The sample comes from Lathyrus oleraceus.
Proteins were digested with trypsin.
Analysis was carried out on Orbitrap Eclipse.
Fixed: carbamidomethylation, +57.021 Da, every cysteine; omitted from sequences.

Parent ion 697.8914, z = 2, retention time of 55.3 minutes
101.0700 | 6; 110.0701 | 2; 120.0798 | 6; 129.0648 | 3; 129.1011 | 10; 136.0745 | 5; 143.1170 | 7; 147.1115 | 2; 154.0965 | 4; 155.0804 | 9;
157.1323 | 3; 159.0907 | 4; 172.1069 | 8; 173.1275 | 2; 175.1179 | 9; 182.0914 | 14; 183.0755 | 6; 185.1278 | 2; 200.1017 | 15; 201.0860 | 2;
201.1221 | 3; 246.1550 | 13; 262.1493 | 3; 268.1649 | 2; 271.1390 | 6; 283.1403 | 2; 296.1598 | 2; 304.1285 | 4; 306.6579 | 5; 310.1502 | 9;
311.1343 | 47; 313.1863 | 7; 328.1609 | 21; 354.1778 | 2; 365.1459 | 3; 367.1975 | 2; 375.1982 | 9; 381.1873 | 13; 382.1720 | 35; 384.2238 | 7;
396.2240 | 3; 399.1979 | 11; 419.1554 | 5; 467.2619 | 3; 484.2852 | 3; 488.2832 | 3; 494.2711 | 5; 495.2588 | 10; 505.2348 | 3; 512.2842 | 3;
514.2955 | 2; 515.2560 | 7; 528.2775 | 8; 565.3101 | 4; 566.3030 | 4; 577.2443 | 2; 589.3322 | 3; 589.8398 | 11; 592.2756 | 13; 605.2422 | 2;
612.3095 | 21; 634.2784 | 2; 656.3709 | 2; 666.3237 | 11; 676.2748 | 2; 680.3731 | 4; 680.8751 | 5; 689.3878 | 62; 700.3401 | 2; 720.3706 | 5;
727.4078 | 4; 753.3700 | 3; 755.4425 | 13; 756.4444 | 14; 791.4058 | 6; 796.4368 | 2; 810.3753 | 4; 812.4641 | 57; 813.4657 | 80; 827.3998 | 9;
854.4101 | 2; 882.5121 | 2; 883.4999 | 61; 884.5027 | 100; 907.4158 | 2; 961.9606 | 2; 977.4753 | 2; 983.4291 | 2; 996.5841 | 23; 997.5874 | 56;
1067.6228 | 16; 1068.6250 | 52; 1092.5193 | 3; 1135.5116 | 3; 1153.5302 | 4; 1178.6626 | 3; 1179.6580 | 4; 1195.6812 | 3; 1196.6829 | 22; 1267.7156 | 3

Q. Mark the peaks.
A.
a1 101.0700
int(AG) 129.0648
int(GP) 155.0804
int(AL-28) 157.1323
a2 172.1069
y1 175.1179
b2-18 182.0914
b2-17 183.0755
int(AL) 185.1278
b2 200.1017
int(Q[Deamidated]A) 201.0860
y2 246.1550
int(GPL) 268.1649
int(AQA) 271.1390
int(AGGP) 283.1403
b3-18 310.1502
b3-17 311.1343
int(QAL) 313.1863
b3 328.1609
y3 375.1982
b4-18 381.1873
b4-17 382.1720
int(AQAL) 384.2238
b4 399.1979
a5 484.2852
y4 488.2832
b5-18 494.2711
b5-17 495.2588
b5 512.2842
b6-18 565.3101
y7 755.4425
y8 812.4641
y9 883.4999
y10 996.5841
y11 1067.6228
y12-17 1178.6626
y12 1195.6812

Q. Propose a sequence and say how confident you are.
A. QAQALAGGPLIQ[Deamidated]AR
Assignment confidence: near certain, 99%

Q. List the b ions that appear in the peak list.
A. b2, b3, b4 and b5.

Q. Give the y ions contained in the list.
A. y1, y2, y3, y4, y7, y8, y9, y10, y11 and y12.

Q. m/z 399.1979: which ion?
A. What appears at m/z 399.1979 is b4, namely the first 4 residues (QAQA), charge 1+.

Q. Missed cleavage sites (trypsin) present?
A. No site was missed.